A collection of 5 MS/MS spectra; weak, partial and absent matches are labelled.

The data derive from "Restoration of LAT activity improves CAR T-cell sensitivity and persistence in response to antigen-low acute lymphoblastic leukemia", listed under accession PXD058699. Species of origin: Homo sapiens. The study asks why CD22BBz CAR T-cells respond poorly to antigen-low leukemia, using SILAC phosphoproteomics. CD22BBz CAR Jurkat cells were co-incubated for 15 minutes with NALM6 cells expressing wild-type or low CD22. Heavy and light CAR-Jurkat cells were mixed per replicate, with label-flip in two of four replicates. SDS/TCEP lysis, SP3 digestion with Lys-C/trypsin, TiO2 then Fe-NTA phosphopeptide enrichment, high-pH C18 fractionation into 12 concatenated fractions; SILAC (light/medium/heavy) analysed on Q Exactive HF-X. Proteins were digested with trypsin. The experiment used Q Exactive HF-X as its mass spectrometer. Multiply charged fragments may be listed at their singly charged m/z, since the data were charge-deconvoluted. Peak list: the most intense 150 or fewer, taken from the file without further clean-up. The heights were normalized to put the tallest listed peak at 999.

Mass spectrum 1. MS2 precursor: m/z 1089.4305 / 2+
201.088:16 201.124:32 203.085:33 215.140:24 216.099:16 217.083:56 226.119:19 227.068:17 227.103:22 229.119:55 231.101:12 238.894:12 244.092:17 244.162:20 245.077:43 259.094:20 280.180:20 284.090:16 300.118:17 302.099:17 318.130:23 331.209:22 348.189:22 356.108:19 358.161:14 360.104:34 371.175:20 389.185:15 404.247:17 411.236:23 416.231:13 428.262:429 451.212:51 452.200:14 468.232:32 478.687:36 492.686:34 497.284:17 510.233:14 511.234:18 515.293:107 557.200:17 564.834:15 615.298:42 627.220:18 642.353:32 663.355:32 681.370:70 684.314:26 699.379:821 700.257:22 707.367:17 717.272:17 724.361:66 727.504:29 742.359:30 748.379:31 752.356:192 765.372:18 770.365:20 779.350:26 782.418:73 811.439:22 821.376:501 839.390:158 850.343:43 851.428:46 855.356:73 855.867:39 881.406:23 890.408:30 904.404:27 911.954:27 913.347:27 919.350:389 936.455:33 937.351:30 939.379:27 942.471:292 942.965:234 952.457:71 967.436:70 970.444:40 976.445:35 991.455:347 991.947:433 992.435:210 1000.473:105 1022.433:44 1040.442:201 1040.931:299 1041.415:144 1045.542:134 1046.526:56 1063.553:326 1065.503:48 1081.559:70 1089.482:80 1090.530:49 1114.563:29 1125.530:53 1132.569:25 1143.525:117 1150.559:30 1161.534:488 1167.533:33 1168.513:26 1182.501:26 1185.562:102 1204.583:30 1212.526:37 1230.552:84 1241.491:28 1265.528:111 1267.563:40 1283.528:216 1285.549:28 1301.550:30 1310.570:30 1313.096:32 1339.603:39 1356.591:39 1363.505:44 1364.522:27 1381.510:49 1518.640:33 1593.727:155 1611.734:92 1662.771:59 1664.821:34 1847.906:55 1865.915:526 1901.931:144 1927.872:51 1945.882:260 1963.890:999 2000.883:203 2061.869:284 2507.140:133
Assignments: none
Proposed peptide: unassigned

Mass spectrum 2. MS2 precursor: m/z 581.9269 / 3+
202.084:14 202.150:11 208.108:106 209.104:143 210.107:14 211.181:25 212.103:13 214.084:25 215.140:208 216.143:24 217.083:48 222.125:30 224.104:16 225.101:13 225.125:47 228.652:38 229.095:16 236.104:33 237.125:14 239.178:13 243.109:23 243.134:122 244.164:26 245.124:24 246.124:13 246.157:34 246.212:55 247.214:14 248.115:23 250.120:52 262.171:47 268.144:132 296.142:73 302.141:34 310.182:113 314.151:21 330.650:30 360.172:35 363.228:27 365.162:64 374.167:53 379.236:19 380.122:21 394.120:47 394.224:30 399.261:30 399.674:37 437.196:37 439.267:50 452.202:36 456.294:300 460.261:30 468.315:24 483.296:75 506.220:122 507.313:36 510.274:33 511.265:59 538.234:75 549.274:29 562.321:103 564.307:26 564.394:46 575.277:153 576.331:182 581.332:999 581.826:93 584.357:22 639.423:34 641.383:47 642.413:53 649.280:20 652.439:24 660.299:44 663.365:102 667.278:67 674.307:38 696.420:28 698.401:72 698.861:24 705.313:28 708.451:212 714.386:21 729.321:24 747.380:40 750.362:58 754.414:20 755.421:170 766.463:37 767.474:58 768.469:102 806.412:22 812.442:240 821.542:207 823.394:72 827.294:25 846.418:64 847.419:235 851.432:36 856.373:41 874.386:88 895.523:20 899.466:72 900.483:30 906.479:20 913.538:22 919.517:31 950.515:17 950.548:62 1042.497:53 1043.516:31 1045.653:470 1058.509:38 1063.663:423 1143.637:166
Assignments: {"456.294": "y4", "812.442": "y9", "755.421": "y8", "209.104": "b2", "506.220": "b5-98", "899.466": "y10", "698.401": "y7", "374.167": "b8-98^2", "439.267": "y4-17", "641.383": "y6", "660.299": "b7-98", "228.652": "y4^2", "437.196": "b4", "302.141": "b6-98^2", "246.157": "y2", "1043.516": "y12", "330.650": "b7-98^2", "549.274": "precursor-98^3", "827.294": "b8-18", "243.109": "internal GGQ", "584.357": "y5", "229.095": "internal GGGG", "210.107": "b2 M+1", "202.084": "internal SGG"}
Proposed peptide: HAPMS(ph)PGSSGGGGQPLAR
Match probability: 99%
Formula: C68H111N24O26PS
Matched intensity: 20%
Bond coverage: 11 of 17
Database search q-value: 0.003
Protein match: AT-rich interactive domain-containing protein 1A (ARID1A, O14497)

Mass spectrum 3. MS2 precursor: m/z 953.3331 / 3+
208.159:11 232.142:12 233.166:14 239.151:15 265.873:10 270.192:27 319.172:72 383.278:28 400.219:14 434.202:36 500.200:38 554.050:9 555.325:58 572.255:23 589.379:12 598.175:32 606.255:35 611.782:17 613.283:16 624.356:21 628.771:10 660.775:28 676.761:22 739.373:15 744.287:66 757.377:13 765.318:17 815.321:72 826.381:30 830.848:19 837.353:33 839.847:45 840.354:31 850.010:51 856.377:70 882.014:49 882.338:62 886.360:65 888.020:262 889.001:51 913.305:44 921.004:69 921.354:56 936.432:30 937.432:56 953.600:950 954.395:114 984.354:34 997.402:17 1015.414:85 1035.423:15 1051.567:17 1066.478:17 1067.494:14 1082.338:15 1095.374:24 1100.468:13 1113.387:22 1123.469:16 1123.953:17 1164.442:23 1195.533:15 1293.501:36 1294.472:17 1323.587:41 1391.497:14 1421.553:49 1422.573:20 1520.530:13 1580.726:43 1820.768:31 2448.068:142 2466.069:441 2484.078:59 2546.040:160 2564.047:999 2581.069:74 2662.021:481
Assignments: {"815.321": "b13-18^2", "319.172": "y3", "555.325": "b5", "1421.553": "b12-98", "839.847": "b14-98^2", "913.305": "y9-98", "434.202": "y4", "1293.501": "b11-98", "606.255": "y6", "984.354": "y10-98", "837.353": "b7", "840.354": "b14-98^2 M+1", "1820.768": "b16-98", "383.278": "b3", "270.192": "b2", "1164.442": "b10-98", "1113.387": "y11-98", "624.356": "b6-98", "1035.423": "b9-98", "1082.338": "y10", "739.373": "b7-98", "1391.497": "b11", "232.142": "y2"}
Proposed peptide: RLLGDS(ph)DS(ph)EEEQKEAAS(ph)S(ph)GDDSGR
Match probability: 98%
Formula: C98H164N32O59P4
Matched intensity: 13%
Bond coverage: 10 of 23
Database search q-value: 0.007
Protein match: HIRA-interacting protein 3 (HIRIP3, Q9BW71)

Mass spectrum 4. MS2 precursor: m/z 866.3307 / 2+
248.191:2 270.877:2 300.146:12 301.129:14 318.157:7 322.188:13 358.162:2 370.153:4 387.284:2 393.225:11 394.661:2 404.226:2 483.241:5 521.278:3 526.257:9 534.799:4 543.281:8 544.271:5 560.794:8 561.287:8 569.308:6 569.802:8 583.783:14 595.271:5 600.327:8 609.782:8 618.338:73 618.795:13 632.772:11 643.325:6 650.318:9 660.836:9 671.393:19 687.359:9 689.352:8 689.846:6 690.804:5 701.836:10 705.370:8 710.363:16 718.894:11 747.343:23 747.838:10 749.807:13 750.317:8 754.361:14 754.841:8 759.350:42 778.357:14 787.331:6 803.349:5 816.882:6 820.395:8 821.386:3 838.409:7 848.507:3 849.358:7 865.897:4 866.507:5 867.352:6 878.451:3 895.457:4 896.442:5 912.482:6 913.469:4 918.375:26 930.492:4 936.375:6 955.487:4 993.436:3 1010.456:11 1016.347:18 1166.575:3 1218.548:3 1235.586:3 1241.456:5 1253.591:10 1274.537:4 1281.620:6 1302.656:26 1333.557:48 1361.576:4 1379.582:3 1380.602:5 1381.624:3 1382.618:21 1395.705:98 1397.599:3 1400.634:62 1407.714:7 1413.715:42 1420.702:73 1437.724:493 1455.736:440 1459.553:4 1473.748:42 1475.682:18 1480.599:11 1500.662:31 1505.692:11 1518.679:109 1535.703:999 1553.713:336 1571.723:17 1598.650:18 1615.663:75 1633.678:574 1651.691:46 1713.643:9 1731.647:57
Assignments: {"618.338": "y5", "1731.647": "precursor", "1333.557": "y10-98", "1016.347": "b7-98", "301.129": "b2", "583.783": "y9-98^2", "322.188": "y2", "632.772": "y9^2", "393.225": "y3", "1010.456": "y8-98", "687.359": "y6-98", "526.257": "b4-98", "849.358": "b6-98", "1241.456": "b9-98", "370.153": "b3-98", "521.278": "y4"}
Proposed peptide: YHS(ph)RS(ph)RS(ph)PQAFR
Match probability: 80%
Other possibilities: Y(ph)HSRS(ph)RS(ph)PQAFR, probability 10%
Protein match: E3 ubiquitin-protein ligase RBBP6 (RBBP6, Q7Z6E9)

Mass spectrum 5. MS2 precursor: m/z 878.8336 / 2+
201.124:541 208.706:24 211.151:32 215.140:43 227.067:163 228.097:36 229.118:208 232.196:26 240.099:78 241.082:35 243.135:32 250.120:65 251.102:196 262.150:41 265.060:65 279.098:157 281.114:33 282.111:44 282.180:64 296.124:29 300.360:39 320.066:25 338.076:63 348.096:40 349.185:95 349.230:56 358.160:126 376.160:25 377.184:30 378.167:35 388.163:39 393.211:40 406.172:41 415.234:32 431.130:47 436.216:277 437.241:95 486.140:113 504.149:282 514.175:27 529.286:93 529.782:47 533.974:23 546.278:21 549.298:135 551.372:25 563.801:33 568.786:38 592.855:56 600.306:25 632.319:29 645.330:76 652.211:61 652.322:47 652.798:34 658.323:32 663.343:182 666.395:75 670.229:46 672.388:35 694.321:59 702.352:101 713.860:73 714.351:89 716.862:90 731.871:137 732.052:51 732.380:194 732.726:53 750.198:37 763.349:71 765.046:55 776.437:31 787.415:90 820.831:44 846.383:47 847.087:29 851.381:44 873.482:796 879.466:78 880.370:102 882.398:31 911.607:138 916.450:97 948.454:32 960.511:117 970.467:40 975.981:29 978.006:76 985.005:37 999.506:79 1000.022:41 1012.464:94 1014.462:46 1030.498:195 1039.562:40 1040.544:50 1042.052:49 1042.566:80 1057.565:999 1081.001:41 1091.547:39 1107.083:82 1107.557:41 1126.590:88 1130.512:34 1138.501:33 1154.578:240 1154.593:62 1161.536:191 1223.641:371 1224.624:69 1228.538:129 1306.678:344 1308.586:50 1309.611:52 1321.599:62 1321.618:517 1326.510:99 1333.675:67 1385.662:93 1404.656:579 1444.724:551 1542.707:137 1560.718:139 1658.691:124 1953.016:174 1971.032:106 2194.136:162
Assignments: {"1057.565": "y10", "873.482": "y8", "1404.656": "y13-98", "1321.618": "y12", "1223.641": "y12-98", "436.216": "y4", "663.343": "y6", "549.298": "y5", "960.511": "y9", "349.185": "y3", "437.241": "y8^2", "529.286": "y10^2", "1126.590": "y11-98", "645.330": "y6-18", "338.076": "b3-98", "1040.544": "y10-17", "262.150": "y2", "1039.562": "y10-18", "652.798": "y12-17^2", "563.801": "y11-98^2"}
Proposed peptide: S(ph)ST(ph)PS(ph)PSPLNLSSSR
Match probability: 55%
Other possibilities: SS(ph)T(ph)PS(ph)PSPLNLSSSR, probability 20%; S(ph)S(ph)TPS(ph)PSPLNLSSSR, probability 20%
Protein match: Zinc finger E-box-binding homeobox 1 (ZEB1, P37275)